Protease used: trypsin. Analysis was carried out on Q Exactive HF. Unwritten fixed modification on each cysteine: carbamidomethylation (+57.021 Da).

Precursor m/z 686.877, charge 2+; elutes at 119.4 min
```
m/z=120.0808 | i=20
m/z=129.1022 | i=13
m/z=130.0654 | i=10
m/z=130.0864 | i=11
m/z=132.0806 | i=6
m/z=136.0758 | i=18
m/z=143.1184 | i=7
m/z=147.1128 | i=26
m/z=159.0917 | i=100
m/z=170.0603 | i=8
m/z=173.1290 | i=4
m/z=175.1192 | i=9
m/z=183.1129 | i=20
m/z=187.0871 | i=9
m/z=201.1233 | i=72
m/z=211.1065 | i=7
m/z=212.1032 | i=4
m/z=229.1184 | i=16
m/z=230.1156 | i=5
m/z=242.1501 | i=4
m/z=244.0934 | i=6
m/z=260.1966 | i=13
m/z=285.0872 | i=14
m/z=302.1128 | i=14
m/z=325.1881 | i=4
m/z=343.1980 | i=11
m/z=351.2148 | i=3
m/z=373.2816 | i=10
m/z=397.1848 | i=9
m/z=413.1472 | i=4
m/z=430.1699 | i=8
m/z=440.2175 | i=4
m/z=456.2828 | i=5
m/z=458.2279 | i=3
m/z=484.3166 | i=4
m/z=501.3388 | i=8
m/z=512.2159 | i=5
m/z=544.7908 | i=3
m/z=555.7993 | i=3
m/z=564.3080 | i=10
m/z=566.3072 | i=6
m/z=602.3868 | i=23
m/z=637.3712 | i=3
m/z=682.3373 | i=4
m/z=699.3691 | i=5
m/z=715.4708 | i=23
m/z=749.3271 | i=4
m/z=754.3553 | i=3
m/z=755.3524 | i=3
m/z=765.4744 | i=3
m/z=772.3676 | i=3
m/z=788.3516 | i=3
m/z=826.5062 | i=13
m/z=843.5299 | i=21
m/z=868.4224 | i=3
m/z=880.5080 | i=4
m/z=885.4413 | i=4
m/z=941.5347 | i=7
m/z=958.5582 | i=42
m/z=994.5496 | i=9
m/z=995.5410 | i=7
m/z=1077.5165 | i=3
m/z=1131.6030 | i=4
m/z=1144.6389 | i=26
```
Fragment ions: y1-H2O 129.1022, y1-NH3 130.0864, y1 147.1128, imm(W) 159.0917, a2 201.1233, b2-H2O 211.1065, internal TQ-H2O 212.1032, b2 229.1184, internal TQ 230.1156, internal QL 242.1501, internal DQ 244.0934, y2 260.1966, internal WD 302.1128, internal QLT-H2O 325.1881, internal QLT 343.1980, y3 373.2816, b3-H2O 397.1848, internal WDQ 430.1699, internal LTQL 456.2828, internal DQLT 458.2279, y4-NH3 484.3166, y4 501.3388, b4-H2O 512.2159, y9-NH3++ 564.3080, y5 602.3868, y6 715.4708, y7-NH3 826.5062, y7 843.5299, y8-NH3 941.5347, y8 958.5582, y9 1144.6389
First choice: EVWDQLTQLLK
Certainty: 99%
Other possibilities: -
Molecular formula: C63H101N15O19
Calculated mass: 1371.7398 Da
Intensity explained: 71%
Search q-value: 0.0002
Residues whose order the peaks leave open: E1-V2